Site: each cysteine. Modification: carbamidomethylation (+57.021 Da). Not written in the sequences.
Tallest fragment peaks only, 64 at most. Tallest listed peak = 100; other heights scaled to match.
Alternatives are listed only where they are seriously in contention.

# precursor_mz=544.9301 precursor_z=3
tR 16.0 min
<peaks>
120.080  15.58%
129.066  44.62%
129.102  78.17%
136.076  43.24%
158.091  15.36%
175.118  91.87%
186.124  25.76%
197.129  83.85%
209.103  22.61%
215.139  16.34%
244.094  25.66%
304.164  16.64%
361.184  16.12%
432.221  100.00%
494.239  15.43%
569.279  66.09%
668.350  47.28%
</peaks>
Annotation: b(2) 129.066, y(1)-NH3 158.091, y(1) 175.118, internal HA 209.103, b(3) 244.094, y(2) 304.164, y(3) 361.184, y(4) 432.221, b(5) 494.239, y(5) 569.279, y(6) 668.350
What it could be:
1. GADLHAGDEVVHAGER (secure, 99%)
PTMs: none
Precursor error: +2.0 ppm
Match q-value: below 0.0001
Precursor neutral mass: 1631.768 Da

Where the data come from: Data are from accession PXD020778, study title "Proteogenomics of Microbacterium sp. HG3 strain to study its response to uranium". Biological source: Microbacterium sp. The sample: strain: HG3. Cleavage enzyme: trypsin. Run on Q Exactive HF.